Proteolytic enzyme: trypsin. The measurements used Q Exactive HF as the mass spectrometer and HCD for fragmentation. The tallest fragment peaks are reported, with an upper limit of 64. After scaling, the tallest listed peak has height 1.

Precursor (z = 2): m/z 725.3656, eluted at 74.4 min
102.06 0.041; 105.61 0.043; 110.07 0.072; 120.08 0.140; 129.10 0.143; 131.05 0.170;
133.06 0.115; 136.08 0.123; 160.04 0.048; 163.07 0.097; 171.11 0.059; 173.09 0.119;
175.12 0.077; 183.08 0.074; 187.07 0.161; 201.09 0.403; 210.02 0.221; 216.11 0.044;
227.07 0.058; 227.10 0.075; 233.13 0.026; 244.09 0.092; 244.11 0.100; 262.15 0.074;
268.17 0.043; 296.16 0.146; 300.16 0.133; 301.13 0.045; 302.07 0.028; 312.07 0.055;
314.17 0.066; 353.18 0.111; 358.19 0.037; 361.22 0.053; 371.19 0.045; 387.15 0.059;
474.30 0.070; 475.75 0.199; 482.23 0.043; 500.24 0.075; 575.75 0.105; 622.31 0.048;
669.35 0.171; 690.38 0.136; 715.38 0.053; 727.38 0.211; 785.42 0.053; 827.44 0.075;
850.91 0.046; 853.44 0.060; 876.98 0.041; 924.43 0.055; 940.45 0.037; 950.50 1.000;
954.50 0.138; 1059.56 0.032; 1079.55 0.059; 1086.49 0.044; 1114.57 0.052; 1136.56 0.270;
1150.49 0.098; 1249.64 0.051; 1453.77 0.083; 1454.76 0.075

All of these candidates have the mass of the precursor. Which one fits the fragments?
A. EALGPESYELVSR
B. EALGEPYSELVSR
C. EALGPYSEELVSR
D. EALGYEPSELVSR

EALGEPYSELVSR, listed as B. The b and y ion matches total 11 for A, 15 for B, 10 for C and 11 for D.

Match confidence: 99%
Peak labels: 102.06 [a1], 136.08 [immonium Y], 171.11 [internal LG], 173.09 [a2], 175.12 [y1], 183.08 [b2-H2O], 187.07 [internal GE], 201.09 [b2], 227.10 [internal EP], 262.15 [y2], 296.16 [b3-H2O], 314.17 [b3], 353.18 [b4-H2O], 361.22 [y3], 371.19 [b4], 474.30 [y4], 475.75 [y8++], 482.23 [b5-H2O], 500.24 [b5], 690.38 [y6], 853.44 [y7], 950.50 [y8], 1079.55 [y9], 1136.56 [y10], 1249.64 [y11]